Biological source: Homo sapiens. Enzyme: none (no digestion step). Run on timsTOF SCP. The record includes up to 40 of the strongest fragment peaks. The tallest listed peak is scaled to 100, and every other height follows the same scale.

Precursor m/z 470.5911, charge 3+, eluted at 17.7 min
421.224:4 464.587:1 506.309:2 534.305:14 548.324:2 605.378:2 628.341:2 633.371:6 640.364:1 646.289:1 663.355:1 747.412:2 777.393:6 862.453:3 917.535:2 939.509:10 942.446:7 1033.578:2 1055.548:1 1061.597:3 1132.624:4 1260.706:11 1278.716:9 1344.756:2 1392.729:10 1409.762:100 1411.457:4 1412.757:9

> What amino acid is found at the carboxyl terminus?
Methionine (M).

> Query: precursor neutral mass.
Applying (m/z − 1.00728) × 3 yields 1408.751 Da.

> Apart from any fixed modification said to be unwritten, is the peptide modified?
No, nothing to report.

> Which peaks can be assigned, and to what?
548.32	y5
663.36	y6
777.39	y7
421.22	b3
534.31	b4
633.37	b5
747.41	b6
862.45	b7
1061.60	b9
1132.62	b10
1260.71	b11
506.31	a4
605.38	a5
1033.58	a9
464.59	prec-H2O+++
1409.76	prec

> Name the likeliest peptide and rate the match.
- RTYLVNDKAAKM (99%)

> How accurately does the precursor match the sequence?
With a calculated m/z of 470.5905, the error comes to +1.3 ppm.

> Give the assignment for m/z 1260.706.
It is b11 at m/z 1260.706: the first 11 residues (RTYLVNDKAAK), charge 1+.

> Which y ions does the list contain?
y5, y6 and y7.

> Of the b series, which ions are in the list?
b3, b4, b5, b6, b7, b9, b10 and b11.